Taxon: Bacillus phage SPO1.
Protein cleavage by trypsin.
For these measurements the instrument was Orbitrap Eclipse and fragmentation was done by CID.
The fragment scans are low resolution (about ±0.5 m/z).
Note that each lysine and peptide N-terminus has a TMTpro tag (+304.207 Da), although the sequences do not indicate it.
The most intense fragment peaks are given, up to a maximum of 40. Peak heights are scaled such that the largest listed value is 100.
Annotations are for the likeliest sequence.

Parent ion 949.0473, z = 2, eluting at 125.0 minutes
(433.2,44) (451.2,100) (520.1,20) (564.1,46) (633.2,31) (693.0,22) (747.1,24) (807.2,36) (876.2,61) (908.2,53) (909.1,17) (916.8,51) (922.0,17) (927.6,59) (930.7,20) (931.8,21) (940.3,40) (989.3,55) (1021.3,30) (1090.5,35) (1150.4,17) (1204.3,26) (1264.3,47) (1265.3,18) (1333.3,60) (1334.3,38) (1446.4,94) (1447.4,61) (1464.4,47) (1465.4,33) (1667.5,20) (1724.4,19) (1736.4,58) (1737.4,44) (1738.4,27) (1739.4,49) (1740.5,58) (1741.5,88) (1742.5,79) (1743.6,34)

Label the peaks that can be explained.
451.2 (y1), 564.1 (y2), 693.0 (y3), 807.2 (y4), 908.2 (y5), 1021.3 (y6), 1150.4 (y7), 1264.3 (y8), 1464.4 (y10), 433.2 (b1), 520.1 (b2), 633.2 (b3), 747.1 (b4), 876.2 (b5), 989.3 (b6), 1090.5 (b7), 1204.3 (b8), 1333.3 (b9), 1446.4 (b10), 909.1 (y5 M+1), 1265.3 (y8 M+1), 1334.3 (b9 M+1), 1447.4 (b10 M+1), 1465.4 (y10 M+1)

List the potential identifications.
QSINELTNEIK, 0.99